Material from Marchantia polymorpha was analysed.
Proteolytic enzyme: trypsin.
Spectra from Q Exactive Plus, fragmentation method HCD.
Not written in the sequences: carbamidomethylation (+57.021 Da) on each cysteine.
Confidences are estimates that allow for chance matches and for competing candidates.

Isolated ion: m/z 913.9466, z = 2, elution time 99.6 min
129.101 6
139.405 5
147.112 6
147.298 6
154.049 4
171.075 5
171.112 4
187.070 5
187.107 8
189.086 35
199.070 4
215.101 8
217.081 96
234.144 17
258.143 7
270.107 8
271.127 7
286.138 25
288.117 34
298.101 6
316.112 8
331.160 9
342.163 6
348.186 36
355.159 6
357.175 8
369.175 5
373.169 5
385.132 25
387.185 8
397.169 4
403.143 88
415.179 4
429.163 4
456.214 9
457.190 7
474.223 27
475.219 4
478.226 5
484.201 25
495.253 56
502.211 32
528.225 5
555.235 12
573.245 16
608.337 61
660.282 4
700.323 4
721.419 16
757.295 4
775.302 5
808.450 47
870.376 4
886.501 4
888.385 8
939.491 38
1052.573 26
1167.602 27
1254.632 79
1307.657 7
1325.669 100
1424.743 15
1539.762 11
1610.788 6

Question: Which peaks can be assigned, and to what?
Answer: y1 = 147.112 | y2 = 234.144 | y3 = 348.186 | y4 = 495.253 | y5 = 608.337 | y6 = 721.419 | y7 = 808.450 | y8 = 939.491 | y9 = 1052.573 | y10 = 1167.602 | y11 = 1254.632 | y12 = 1325.669 | y13 = 1424.743 | y14 = 1539.762 | y15 = 1610.788 | b2 = 217.081 | b3 = 288.117 | b4 = 403.143 | b5 = 502.211 | b6 = 573.245 | b7 = 660.282 | b8 = 775.302 | b9 = 888.385 | y1-H2O = 129.101 | y3-NH3 = 331.160 | y4-NH3 = 478.226 | y12-H2O = 1307.657 | b2-H2O = 199.070 | b3-H2O = 270.107 | b4-H2O = 385.132 | b5-H2O = 484.201 | b6-H2O = 555.235 | b8-H2O = 757.295 | b9-H2O = 870.376 | a2 = 189.086 | internal VA = 171.112 | internal AD = 187.070 | internal DV-CO = 187.107 | internal DV = 215.101 | internal VAS = 258.143 | internal ADV = 286.138 | internal EAD-H2O = 298.101 | internal EAD = 316.112 | internal ADVA = 357.175 | internal DVAS = 373.169 | internal ASDL = 387.185 | internal EADV = 415.179

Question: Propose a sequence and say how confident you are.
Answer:
  SEADVASDLMSILFNSK - 99%